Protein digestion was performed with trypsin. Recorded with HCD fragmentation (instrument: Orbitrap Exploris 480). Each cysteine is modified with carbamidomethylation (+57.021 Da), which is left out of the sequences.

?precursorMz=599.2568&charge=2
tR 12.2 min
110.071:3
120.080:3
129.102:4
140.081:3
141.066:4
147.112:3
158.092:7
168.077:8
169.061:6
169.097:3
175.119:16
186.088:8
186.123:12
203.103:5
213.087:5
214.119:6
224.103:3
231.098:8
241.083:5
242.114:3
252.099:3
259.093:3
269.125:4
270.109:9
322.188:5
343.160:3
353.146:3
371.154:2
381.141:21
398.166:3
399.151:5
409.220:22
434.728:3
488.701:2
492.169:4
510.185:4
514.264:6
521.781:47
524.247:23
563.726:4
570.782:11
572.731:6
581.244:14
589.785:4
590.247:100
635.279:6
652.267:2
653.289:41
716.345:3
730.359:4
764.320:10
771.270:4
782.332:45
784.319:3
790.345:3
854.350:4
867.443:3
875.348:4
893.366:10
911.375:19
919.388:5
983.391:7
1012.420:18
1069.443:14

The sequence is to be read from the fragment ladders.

Precursor m/z 599.2568, charge 2+, neutral mass 1196.499 Da.

Here is the y series, read from the C-terminus and starting from water plus a proton (19.018):
y1 175.119: +156.101 = R
y2 322.188: +147.069 = F
y3 409.220: +87.032 = S
y4 524.247: +115.027 = D
y5 653.289: +129.042 = E
y6 782.332: +129.043 = E
y7 911.375: +129.043 = E
y8 1012.420: +101.045 = T
y9 1069.443: +57.023 = G
From the end of the y ladder to the whole peptide (MH+): 128.06 = Q

The matched peptide reads QGTEEEDSFR and has a calculated mass of 1196.495 Da.

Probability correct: 99%
Fragment matches:
  175.119 y1
  322.188 y2
  409.220 y3
  524.247 y4
  653.289 y5
  782.332 y6
  911.375 y7
  1012.420 y8
  1069.443 y9
  186.088 b2
  635.279 y5-H2O
  764.320 y6-H2O
  893.366 y7-H2O
  168.077 b2-H2O
  169.061 b2-NH3
  269.125 b3-H2O
  270.109 b3-NH3
  398.166 b4-H2O
  399.151 b4-NH3
  158.092 a2
  590.247 p-H2O(2+)
  203.103 internal TE-CO
  213.087 internal TE-H2O
  231.098 internal TE
  241.083 internal EE-H2O
  259.093 internal EE
  120.080 Imm-F